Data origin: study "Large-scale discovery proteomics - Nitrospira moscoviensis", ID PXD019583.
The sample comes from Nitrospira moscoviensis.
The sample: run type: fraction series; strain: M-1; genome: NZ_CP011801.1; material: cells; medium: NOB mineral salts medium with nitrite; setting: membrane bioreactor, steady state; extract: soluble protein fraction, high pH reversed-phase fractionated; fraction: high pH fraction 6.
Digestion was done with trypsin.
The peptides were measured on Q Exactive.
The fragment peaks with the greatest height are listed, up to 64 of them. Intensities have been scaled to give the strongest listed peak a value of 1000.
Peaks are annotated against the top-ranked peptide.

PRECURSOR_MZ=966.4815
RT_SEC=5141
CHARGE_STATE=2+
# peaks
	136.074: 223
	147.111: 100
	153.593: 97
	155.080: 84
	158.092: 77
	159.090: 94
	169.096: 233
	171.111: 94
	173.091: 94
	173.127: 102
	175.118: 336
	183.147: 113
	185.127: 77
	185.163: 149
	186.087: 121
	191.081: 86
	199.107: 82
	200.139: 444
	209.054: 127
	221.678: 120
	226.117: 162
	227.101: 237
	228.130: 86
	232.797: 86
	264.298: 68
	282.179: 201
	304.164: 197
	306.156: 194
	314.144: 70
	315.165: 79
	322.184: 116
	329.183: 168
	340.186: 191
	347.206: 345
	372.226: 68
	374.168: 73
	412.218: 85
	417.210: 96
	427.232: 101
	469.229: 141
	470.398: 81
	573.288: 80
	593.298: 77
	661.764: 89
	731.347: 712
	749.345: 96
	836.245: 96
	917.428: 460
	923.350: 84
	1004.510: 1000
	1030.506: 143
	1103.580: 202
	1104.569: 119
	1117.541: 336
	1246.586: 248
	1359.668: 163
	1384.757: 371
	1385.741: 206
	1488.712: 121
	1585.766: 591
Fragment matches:
m/z 158.092: y1-NH3
m/z 159.090: immonium W
m/z 169.096: internal PA
m/z 175.118: y1
m/z 199.107: internal PE-CO
m/z 200.139: b2
m/z 226.117: internal PAG
m/z 227.101: internal PE
m/z 304.164: y2
m/z 340.186: internal PEL
m/z 347.206: b3
m/z 374.168: internal FPE
m/z 427.232: b4-NH3
m/z 469.229: internal PELE
m/z 731.347: y7
m/z 917.428: y8
m/z 1030.506: y9
m/z 1117.541: y10
m/z 1246.586: y11
m/z 1359.668: y12
m/z 1488.712: y13
m/z 1585.766: y14
Top hit: AKFPELESLWPAGMAER 0.99
Modifications: none; Formula: C88H134N22O25S; Mass error: -6.6 ppm; Matched intensity: 50%; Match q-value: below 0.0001; Species: Nitrospira moscoviensis; Observed mass: 1930.948 Da; Order taken from the database: A1-K2, P11-A15